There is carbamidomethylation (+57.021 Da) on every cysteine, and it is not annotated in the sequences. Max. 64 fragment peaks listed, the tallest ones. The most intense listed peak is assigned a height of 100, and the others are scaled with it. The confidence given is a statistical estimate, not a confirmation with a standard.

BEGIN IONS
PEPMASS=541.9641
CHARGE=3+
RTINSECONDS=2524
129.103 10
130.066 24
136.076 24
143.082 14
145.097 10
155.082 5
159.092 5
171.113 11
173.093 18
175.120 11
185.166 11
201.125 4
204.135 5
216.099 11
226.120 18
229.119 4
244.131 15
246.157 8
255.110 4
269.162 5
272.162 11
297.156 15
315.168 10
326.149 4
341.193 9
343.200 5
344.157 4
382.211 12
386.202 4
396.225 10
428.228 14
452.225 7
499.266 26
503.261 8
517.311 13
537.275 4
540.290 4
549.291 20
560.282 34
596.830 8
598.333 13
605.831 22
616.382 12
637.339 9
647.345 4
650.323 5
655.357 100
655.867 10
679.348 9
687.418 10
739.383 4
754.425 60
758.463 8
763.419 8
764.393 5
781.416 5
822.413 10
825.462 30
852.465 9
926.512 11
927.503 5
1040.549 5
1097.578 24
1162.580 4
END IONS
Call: AATAVLGNTAVGVASHGK (99%)
Modifications: none | Precursor mass error: -2.2 ppm | Share of listed intensity explained: 66% | Backbone bonds with an ion: 15 of 17 | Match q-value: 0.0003 | Observed mass: 1622.870 Da
Labelled peaks:
129.103 y(1)-H2O
143.082 b(2)
145.097 internal-AT-CO
155.082 internal-AT-H2O
171.113 internal-AV
173.093 internal-AT
204.135 y(2)
216.099 internal-NT
226.120 b(3)-H2O
244.131 b(3)
272.162 internal-TAV
297.156 b(4)-H2O
315.168 b(4)
341.193 y(3)
343.200 internal-ATAV
344.157 internal-GNTA
386.202 internal-LGNT
396.225 b(5)-H2O
428.228 y(4)
499.266 y(5)
540.290 y(12)-H2O++
549.291 y(12)++
596.830 y(13)-H2O++
598.333 y(6)
605.831 y(13)++
637.339 y(7)-H2O
655.357 y(7)
754.425 y(8)
781.416 b(9)-H2O
825.462 y(9)
852.465 b(10)-H2O
926.512 y(10)
1040.549 y(11)
1097.578 y(12)

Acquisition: Enzymatic digestion was performed using trypsin. Acquisition details: instrument Q Exactive, fragmentation HCD.